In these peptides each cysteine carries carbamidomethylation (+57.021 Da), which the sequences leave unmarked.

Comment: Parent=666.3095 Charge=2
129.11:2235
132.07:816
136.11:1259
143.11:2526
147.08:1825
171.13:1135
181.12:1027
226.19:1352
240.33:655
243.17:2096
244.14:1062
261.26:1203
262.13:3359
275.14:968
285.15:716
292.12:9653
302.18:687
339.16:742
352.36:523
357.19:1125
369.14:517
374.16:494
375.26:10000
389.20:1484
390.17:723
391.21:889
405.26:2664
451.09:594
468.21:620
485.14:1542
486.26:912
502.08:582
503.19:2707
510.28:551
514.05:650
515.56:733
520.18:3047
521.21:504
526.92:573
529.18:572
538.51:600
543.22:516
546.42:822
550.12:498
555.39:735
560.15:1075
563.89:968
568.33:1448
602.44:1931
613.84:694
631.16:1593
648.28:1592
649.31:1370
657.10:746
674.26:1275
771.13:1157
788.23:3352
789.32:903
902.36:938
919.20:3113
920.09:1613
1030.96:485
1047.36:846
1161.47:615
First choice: GLNQMNNGNGANK
Match probability: 99%
Modifications: none
Monoisotopic mass: 1330.6048 Da
Mass error: -0.3 ppm
Bond coverage: 10 of 12
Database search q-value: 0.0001
Neutral mass: 1330.604 Da
Stretches of unproven order: G1-L2, G10-A11
Explained peaks: [(129.11, "y1-H2O"), (143.11, "a2"), (147.08, "y1"), (171.13, "b2"), (261.26, "y2"), (285.15, "b3"), (389.20, "y4"), (485.14, "y5-H2O"), (503.19, "y5"), (543.22, "y6-NH3"), (560.15, "y6"), (674.26, "y7"), (788.23, "y8"), (789.32, "y8+i"), (902.36, "y9-NH3"), (919.20, "y9"), (920.09, "y9+i"), (1047.36, "y10"), (1161.47, "y11")]

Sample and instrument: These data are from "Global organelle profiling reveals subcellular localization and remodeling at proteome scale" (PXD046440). Species in the dataset: Homo sapiens and Human coronavirus OC43. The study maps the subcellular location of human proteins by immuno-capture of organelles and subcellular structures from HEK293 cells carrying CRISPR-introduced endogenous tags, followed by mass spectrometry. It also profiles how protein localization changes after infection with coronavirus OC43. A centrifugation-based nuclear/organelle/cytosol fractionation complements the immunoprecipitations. Experimental condition: strain: HEK293; material: cells. Proteins were digested with trypsin. Which instrument and fragmentation? Orbitrap Fusion Lumos and HCD. Fragment tolerance: 0.5 m/z.